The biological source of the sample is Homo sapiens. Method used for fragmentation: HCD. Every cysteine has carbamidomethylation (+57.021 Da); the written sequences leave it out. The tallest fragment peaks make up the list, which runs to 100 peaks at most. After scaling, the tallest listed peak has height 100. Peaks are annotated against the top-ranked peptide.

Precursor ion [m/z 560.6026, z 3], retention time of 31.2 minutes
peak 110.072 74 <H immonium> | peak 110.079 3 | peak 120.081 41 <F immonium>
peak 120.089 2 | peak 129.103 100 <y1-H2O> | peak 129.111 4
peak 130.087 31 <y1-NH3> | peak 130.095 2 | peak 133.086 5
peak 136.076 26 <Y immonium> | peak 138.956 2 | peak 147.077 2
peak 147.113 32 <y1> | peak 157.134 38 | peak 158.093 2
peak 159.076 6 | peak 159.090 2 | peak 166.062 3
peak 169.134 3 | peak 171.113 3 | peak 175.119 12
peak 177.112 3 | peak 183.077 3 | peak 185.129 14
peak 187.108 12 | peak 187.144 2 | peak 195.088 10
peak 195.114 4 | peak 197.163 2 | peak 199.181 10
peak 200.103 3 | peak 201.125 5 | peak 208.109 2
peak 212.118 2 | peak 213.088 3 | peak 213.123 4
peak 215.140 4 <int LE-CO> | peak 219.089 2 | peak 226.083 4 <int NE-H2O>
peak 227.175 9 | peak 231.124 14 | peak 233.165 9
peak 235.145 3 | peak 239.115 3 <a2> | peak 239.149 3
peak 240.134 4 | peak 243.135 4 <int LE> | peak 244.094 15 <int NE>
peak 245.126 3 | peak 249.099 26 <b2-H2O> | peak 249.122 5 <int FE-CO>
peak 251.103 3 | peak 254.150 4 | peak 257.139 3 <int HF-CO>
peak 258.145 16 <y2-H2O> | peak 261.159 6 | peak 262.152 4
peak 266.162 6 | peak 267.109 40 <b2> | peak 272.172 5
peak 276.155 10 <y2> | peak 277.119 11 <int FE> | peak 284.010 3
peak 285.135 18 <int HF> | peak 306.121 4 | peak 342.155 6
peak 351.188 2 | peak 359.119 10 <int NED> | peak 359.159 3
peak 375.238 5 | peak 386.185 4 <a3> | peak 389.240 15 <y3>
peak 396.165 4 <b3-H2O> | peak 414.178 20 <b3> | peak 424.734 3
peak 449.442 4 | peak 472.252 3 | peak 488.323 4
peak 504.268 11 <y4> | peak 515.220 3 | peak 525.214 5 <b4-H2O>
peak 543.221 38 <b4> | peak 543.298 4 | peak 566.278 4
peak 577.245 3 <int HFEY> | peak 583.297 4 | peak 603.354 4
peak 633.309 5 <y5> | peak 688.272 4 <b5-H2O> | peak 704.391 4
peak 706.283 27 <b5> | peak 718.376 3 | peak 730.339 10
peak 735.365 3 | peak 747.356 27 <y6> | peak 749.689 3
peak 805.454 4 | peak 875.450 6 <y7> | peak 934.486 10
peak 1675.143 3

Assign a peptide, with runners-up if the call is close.
1. (ac)-SHFEYVKNEDLEK (almost certain)

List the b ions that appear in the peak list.
b2, b3, b4 and b5.

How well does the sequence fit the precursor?
m/z calculated: 560.6019. Resulting error: +1.3 ppm.

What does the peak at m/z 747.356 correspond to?
The peak at m/z 747.356 is the ion y6, which here means the last 6 residues (NEDLEK), charge 1+.